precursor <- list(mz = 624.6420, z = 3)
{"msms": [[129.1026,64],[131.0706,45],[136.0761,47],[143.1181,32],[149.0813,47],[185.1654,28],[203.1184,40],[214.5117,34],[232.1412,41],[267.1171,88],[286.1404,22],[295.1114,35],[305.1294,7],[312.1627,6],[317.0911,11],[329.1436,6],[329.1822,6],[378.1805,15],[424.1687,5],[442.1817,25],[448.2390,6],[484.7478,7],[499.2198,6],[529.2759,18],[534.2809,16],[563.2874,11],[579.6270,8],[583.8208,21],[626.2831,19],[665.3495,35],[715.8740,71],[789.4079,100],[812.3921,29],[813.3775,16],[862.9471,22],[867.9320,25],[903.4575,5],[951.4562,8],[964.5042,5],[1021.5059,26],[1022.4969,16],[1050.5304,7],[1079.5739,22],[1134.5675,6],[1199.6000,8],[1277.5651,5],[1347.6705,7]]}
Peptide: M(+15.99)FFTYVVRPGEAPEGR
Reliability: very strong
Mass error: +0.3 ppm
Backbone bonds with an ion: 10 of 15
Protein's organism: Plasmodium falciparum
Observed mass: 1870.904 Da
Matched peaks: 232.1412 is y2 | 529.2759 is y5 | 812.3921 is y8 | 484.7478 is y9 2+ | 534.2809 is y10 2+ | 583.8208 is y11 2+ | 665.3495 is y12 2+ | 715.8740 is y13 2+ | 789.4079 is y14 2+ | 862.9471 is y15 2+ | 295.1114 is b2 | 442.1817 is b3 | 951.4562 is y9-NH3 | 1050.5304 is y10-NH3 | 378.1805 is b3-CH4SO | 424.1687 is b3-H2O | 267.1171 is a2 | 136.0761 is imm(Y)

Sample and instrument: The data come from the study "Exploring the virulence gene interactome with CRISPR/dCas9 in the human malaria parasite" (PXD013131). The sample under study is from Plasmodium falciparum 3D7. Recorded for this sample: strain: 3D7. The peptides result from digestion with trypsin. The peptide ions were fragmented by HCD; the mass spectrometer was Q Exactive HF-X.